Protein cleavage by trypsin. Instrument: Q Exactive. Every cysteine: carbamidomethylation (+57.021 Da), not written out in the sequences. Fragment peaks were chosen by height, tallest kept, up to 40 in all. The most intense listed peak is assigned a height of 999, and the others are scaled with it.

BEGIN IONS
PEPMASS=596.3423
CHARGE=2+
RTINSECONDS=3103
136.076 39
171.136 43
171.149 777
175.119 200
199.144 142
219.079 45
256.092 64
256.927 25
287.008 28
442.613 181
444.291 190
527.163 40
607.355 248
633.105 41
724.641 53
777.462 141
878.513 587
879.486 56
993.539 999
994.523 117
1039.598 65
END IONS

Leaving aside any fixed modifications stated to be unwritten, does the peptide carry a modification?
No modifications to list.

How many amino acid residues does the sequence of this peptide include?
Residues: 11.

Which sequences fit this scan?
VVDTGLYGIVR (secure)

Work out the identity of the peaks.
imm. Y = 136.076, a2 = 171.149, y1 = 175.119, b2 = 199.144, y4 = 444.291, y5 = 607.355, y7 = 777.462, y8 = 878.513, y9 = 993.539